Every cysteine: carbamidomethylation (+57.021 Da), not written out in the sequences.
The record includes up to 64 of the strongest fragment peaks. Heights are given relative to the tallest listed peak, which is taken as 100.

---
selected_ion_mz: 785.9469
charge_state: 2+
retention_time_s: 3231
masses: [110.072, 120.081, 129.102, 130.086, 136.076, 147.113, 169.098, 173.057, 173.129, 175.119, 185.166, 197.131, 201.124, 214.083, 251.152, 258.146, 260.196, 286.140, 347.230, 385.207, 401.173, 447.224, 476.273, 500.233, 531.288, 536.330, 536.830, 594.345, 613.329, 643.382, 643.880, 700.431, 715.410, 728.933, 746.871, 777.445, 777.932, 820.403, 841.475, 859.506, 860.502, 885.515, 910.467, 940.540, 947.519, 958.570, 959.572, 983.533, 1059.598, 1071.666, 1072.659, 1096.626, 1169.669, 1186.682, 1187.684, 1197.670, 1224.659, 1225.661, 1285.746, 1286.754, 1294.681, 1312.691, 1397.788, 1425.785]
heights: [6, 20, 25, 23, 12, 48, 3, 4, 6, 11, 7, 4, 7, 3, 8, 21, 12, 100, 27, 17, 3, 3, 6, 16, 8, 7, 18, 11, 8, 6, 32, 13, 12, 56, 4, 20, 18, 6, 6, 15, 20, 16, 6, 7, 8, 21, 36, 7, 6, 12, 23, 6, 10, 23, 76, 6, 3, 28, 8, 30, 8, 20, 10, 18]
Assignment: DGLVDIVNRLESLK, almost certain
Calculated mass: 1569.8726 Da
Precursor mass error: +4.2 ppm
Bonds covered: 10 of 13
Neutral mass: 1569.879 Da
Order not shown by the fragments: D1-G2, N8-L10
Fragment matches:
  129.102 y1-H2O
  130.086 y1-NH3
  147.113 y1
  173.057 b2
  173.129 int. SL-CO
  201.124 int. SL
  258.146 a3
  260.196 y2
  286.140 b3
  347.230 y3
  385.207 b4
  476.273 y4
  500.233 b5
  536.330 y9++
  613.329 b6
  643.382 y11++
  859.506 y7
  958.570 y8
  1071.666 y9
  1169.669 y10-NH3
  1186.682 y10
  1224.659 b11
  1285.746 y11
  1294.681 b12-NH3

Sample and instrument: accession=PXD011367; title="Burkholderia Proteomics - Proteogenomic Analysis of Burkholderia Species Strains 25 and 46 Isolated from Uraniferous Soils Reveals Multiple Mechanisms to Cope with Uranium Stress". Species: Burkholderia sp. H5.7(2011). Sample details: strain: SRS-46; genome: SAMN08567954; material: cells; treatment: untreated (no uranium); dose: 0 µM uranium; time: 1 day; medium: 4 M medium with 0.04% yeast extract. The digesting enzyme was trypsin. These spectra were measured on Q Exactive.